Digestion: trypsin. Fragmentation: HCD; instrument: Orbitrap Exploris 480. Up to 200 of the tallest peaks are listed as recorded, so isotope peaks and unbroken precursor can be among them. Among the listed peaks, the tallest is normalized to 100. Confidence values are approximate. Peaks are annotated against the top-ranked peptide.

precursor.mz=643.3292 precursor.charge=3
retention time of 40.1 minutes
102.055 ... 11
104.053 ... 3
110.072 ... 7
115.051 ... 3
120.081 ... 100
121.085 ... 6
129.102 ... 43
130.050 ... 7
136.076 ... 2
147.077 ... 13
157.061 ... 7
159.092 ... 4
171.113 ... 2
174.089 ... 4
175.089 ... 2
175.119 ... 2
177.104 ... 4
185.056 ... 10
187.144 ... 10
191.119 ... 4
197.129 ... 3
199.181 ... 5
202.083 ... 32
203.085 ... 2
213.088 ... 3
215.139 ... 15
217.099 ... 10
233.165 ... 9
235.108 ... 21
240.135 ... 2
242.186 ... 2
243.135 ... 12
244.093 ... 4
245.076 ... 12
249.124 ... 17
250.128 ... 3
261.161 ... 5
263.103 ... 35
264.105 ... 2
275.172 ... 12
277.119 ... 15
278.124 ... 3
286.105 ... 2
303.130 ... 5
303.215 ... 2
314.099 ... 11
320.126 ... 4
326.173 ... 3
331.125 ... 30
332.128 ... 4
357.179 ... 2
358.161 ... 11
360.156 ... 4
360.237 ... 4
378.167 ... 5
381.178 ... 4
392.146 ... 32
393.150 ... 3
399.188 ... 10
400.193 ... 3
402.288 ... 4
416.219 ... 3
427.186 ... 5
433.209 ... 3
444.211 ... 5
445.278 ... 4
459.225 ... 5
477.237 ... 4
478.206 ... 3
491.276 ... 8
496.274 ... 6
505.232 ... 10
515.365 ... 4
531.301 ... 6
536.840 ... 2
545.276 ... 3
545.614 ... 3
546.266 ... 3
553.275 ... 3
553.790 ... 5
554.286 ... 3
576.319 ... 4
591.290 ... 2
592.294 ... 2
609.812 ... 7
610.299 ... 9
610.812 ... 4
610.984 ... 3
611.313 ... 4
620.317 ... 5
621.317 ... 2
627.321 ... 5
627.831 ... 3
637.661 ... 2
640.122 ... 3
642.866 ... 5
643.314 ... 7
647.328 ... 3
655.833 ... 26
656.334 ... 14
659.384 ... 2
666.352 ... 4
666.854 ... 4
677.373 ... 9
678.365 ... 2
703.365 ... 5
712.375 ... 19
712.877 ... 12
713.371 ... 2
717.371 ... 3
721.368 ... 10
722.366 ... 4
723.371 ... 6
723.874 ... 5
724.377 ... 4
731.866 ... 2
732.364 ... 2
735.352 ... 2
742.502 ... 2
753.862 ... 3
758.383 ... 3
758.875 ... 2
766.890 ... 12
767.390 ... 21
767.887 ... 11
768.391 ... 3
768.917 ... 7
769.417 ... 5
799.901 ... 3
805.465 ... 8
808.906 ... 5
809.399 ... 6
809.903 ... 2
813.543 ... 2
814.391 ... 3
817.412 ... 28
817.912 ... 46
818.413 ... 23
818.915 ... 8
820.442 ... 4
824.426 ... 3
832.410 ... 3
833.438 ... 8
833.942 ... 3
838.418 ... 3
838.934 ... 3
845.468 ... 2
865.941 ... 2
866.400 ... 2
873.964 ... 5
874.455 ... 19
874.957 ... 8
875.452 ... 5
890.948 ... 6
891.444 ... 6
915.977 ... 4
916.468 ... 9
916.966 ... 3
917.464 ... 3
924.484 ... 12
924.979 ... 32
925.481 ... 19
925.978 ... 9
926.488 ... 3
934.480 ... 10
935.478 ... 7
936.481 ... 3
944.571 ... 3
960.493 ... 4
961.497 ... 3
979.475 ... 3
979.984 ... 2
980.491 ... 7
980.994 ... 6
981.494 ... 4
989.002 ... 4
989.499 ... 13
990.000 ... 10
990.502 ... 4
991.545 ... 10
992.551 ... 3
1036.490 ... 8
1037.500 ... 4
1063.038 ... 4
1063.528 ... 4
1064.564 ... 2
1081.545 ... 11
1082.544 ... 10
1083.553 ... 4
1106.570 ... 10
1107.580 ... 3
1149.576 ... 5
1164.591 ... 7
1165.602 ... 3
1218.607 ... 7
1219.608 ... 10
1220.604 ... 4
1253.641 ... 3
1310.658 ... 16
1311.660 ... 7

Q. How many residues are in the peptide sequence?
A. 16 amino acid residues.

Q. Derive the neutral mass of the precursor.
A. 1926.966 Da; that is (m/z − 1.00728) times 3.

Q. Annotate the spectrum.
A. 147.077: y(1) +Q | 275.172: y(2) +K | 445.278: y(4) +GL | 576.319: y(5) +M | 805.465: y(7) +KT | 991.545: y(8) +W | 496.274: y(8)^2+ | 1106.570: y(9) +D | 553.790: y(9)^2+ | 1253.641: y(10) +F | 627.321: y(10)^2+ | 1310.658: y(11) +G | 655.833: y(11)^2+ | 712.375: y(12)^2+ +I | 768.917: y(13)^2+ +L | 833.438: y(14)^2+ +E | 890.948: y(15)^2+ +D | 263.103: b(2) +FD | 392.146: b(3) +E | 505.232: b(4) +L | 130.050: y(1)-NH3 | 545.276: y(9)-NH3^2+ | 703.365: y(12)-H2O^2+ | 824.426: y(14)-H2O^2+ | 235.108: a(2) | 477.237: a(4) | 320.126: internal GFD | 358.161: internal DEL | 433.209: internal IGFD | 102.055: Imm-E | 104.053: Imm-M | 120.081: Imm-F | 159.092: Imm-W | 121.085: Imm-F isotope | 264.105: b(2) isotope | 393.150: b(3) isotope | 656.334: y(11)^2+ isotope | 712.877: y(12)^2+ isotope | 769.417: y(13)^2+ isotope | 833.942: y(14)^2+ isotope | 891.444: y(15)^2+ isotope | 992.551: y(8) isotope | 1107.580: y(9) isotope | 1311.660: y(11) isotope

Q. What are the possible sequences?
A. {"FDELIGFDWKTMGLKQ": "almost certain, 99%"}
Likely co-fragmented peptide: SNELFETLTSNIHFNVTEMGRK/4 at m/z 642.57, with 202.083: b(2) | 303.215: y(2) | 331.125: b(3) | 360.237: y(3) | 444.211: b(4) | 491.276: y(4) | 620.317: y(5) | 721.368: y(6) | 934.480: y(8) | 1081.545: y(9) | 1218.607: y(10)